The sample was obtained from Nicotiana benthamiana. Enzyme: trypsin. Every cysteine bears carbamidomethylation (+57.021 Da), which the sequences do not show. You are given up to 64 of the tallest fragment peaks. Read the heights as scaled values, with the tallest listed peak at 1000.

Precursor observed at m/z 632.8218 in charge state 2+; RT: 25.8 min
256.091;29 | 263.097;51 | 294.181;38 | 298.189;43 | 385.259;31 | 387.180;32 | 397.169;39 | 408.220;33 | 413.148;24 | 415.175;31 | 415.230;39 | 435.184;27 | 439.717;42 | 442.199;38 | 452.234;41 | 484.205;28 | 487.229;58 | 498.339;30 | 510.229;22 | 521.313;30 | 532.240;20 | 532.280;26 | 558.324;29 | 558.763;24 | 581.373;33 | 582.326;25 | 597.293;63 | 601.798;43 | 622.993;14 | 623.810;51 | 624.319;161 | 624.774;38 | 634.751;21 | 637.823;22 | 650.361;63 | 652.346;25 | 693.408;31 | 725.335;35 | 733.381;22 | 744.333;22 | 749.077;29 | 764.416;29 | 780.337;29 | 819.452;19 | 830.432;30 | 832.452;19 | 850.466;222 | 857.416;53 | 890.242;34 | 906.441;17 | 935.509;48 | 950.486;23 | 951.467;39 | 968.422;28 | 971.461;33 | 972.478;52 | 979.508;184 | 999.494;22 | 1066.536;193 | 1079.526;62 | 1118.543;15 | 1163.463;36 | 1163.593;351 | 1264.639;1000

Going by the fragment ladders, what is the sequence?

Precursor at m/z 632.8218 and 2+, hence neutral mass 1263.629 Da.

Beginning at water plus a proton (19.018), read the y ions from the C-terminus:
y2 294.181: +275.163 = perhaps F + K (order unknown)
y3 408.220: +114.039 = N
y4 521.313: +113.093 = L/I
y5 650.361: +129.048 = E
y7 850.466: +200.105 = perhaps L/I + S, or T + V (order unknown)
y8 979.508: +129.042 = E
y9 1066.536: +87.028 = S
y10 1163.593: +97.057 = P
Gap from the last y ion to MH+: 101.04 = T

b ions, from the N-terminus, starting at a proton (1.007):
b? 415.175: +414.168 = a gap, not read here
b? 744.333: +329.158 = a gap, not read here
b? 857.416: +113.083 = L/I
b? 971.461: +114.045 = N
b? 1118.543: +147.082 = F
How far from the last b ion to MH+ minus water? 128.08 = K

Sequence with mass gaps: TPSE[200.105]ELNFK. Leu and Ile weigh the same, so both are written L.

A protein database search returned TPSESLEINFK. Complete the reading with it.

200.105 Da is SL, whose residues add up to 200.116.
Calculated mass 1263.635 Da; observed 1263.629 Da.

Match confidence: firm, 99%
Assigned peaks:
m/z 294.18: y2
m/z 408.22: y3
m/z 521.31: y4
m/z 650.36: y5
m/z 850.47: y7
m/z 979.51: y8
m/z 1066.54: y9
m/z 1163.59: y10
m/z 415.18: b4
m/z 744.33: b7
m/z 857.42: b8
m/z 971.46: b9
m/z 1118.54: b10
m/z 832.45: y7-H2O
m/z 397.17: b4-H2O
m/z 484.21: b5-H2O
m/z 597.29: b6-H2O
m/z 623.81: p-H2O 2+
m/z 624.32: p-NH3 2+
m/z 1264.64: p